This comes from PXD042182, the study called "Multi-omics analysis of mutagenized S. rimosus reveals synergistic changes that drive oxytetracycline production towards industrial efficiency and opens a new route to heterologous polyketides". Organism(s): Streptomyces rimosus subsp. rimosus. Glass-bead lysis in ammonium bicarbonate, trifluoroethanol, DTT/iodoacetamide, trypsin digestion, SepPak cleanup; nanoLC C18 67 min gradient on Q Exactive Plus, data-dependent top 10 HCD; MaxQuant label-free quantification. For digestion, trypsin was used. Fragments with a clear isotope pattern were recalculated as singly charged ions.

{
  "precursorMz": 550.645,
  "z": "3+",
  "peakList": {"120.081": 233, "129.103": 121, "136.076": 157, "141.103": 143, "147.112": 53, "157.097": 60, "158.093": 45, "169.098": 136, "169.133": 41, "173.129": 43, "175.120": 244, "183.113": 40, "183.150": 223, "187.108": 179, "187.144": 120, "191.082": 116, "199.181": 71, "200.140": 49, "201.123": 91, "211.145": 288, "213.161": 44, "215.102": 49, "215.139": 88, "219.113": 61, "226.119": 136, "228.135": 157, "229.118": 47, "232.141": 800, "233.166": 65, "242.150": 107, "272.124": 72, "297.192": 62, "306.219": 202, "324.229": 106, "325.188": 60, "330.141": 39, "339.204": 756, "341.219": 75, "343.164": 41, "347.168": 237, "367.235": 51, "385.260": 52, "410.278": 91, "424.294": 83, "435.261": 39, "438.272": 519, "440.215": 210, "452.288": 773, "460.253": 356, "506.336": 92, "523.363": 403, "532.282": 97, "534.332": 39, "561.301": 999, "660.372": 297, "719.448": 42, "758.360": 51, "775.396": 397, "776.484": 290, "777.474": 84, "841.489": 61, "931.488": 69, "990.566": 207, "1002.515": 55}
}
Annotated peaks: int GV-CO = 129.103, int PA-CO = 141.103, int GV = 157.097, y1-NH3 = 158.093, int PA = 169.098, int VT-CO = 173.129, y1 = 175.120, int VT-H2O = 183.113, a2 = 183.150, int VD-CO = 187.108, int TI-CO = 187.144, int QV-CO = 200.140, int VT = 201.123, b2 = 211.145, int VD = 215.102, int TI = 215.139, int PAG = 226.119, int QV = 228.135, int ID = 229.118, y2 = 232.141, int IQ = 242.150, int GVD = 272.124, b3-H2O = 306.219, b3 = 324.229, int QVP = 325.188, y3-NH3 = 330.141, int PIQ = 339.204, int IQV = 341.219, int AGVD = 343.164, y3 = 347.168, a4 = 424.294, b4-NH3 = 435.261, int PIQV = 438.272, int PAGVD = 440.215, b4 = 452.288, y4 = 460.253, b5-NH3 = 534.332, y5 = 561.301, y6 = 660.372, b7 = 719.448, y7 = 775.396, y9 = 931.488, b10 = 990.566
Sequence: LPIQVPAGVDVTIDGR
Chance of being right: 0.99
Modified residues: none | Molecular formula: C73H124N20O23 | Theoretical neutral mass: 1648.9148 Da | Bond coverage: 11 of 15 | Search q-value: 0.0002 | Residues the ladder does not order: L1-P2, V5-A7, G8-V9